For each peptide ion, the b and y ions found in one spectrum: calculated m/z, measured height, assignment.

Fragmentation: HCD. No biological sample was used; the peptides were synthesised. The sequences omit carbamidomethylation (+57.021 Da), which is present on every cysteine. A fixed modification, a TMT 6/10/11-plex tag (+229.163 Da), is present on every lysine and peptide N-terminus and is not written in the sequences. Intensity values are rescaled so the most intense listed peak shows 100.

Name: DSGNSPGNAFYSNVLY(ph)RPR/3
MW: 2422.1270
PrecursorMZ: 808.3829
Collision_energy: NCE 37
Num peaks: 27
175.1190 11 y1
272.1717 17 y2
336.1549 5 y4++
345.1971 13 b1
392.6969 8 y5++
428.2728 5 y3
432.2292 5 b2
489.2506 8 b3
499.2526 5 y7++
542.7686 12 y8++
603.2936 43 b4
671.3025 31 y4
690.3256 100 b5
697.8345 7 y10++
733.3530 5 y11++
784.3865 45 y5
844.3998 22 b7
867.4116 6 y14++
883.4550 16 y6
958.4427 34 b8
997.4979 17 y7
1029.4799 40 b9
1076.4885 4 b17++
1084.5299 32 y8
1176.5483 18 b10
1247.5933 18 y9
1394.6616 3 y10

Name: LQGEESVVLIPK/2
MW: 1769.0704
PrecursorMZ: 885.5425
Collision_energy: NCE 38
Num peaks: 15
343.2543 15 b1
376.2757 10 y1
471.3128 12 b2
473.3285 100 y2
528.3343 3 b3
586.4125 8 y3
657.3769 7 b4
699.4966 4 y4
786.4195 7 b5
798.5651 2 y5
873.4515 13 b6
972.5200 16 b7
1071.5884 17 b8
1184.6724 14 b9
1297.7565 5 b10

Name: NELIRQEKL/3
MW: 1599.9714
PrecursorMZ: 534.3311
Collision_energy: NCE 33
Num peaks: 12
344.2131 14 b1
428.2661 58 b5++
473.2557 90 b2
489.3598 46 y2
508.3267 14 y6++
556.8167 41 b7++
564.8687 76 y7++
586.3398 100 b3
618.4024 32 y3
629.3900 17 y8++
699.4238 38 b4
746.4610 50 y4

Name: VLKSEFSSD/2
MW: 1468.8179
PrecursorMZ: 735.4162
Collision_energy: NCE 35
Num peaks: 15
134.0448 2 y1
221.0768 9 y2
308.1089 3 y3
329.2386 56 b1
442.3227 22 b2
443.8099 15 b4++
455.1772 1 y4
508.3312 100 b5++
581.8654 43 b6++
625.3815 42 b7++
668.8975 20 b8++
799.5806 3 b3
1015.6552 3 b5
1028.5098 10 y7
1141.5939 17 y8

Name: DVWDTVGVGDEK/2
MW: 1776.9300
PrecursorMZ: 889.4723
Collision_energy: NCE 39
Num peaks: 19
345.1971 100 b1
376.2757 31 y1
444.2656 40 b2
505.3183 43 y2
620.3453 4 y3
630.3448 10 b3
677.3668 17 y4
745.3718 37 b4
776.4351 5 y5
833.4566 19 y6
846.4195 13 b5
932.5250 5 y7
945.4879 5 b6
1002.5094 8 b7
1033.5728 9 y8
1101.5778 3 b8
1148.5996 3 y9
1273.6262 2 b10
1334.6790 2 y10

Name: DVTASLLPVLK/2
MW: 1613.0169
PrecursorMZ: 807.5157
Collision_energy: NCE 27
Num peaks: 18
345.1971 17 b1
376.2757 31 y1
444.2656 23 b2
489.3598 15 y2
545.3132 14 b3
588.4282 2 y3
616.3503 18 b4
685.4810 100 y4
703.3824 15 b5
798.5651 31 y5
816.4664 30 b6
911.6491 7 y6
929.5505 61 b7
998.6812 10 y7
1069.7183 5 y8
1125.6716 5 b9
1170.7659 8 y9
1269.8344 3 y10

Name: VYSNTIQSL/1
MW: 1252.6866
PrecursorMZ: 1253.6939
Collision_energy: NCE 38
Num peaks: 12
132.1019 2 y1
329.2386 100 b1
347.1925 2 y3
492.3019 51 b2
561.3243 4 y5
579.3340 32 b3
675.3672 8 y6
693.3769 56 b4
794.4246 50 b5
907.5087 12 b6
1035.5673 7 b7
1122.5992 1 b8

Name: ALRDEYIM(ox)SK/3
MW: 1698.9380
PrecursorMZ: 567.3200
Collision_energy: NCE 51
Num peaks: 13
285.6999 24 b3++
301.2073 98 b1
343.2133 100 b4++
376.2757 96 y1
407.7346 74 b5++
414.2914 68 b2
463.3078 70 y2
489.2663 24 b6++
545.8083 2 b7++
570.3925 10 b3
685.4194 16 b4
814.4620 24 b5
977.5254 12 b6

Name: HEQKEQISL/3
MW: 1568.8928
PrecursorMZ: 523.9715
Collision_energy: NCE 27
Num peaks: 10
132.1019 9 y1
219.1339 39 y2
312.6688 6 b3++
332.2180 6 y3
491.2977 15 b4++
496.2717 6 b2
555.8190 27 b5++
619.8483 100 b6++
676.3903 67 b7++
719.9064 15 b8++

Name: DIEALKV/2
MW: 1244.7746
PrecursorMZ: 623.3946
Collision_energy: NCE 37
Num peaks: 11
345.1971 100 b1
458.2812 39 b2
475.3441 55 y2
564.8551 90 b6++
587.3238 94 b3
588.4282 29 y3
658.3609 93 b4
659.4653 56 y4
771.4450 66 b5
788.5079 62 y5
901.5920 51 y6

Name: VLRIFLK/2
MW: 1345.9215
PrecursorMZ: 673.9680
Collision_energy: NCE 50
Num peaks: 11
329.2386 100 b1
376.2757 25 y1
442.3227 45 b2
489.3598 13 y2
598.4238 20 b3
636.4282 13 y3
711.5079 2 b4
749.5123 7 y4
858.5763 4 b5
971.6603 2 b6
1018.6974 1 y6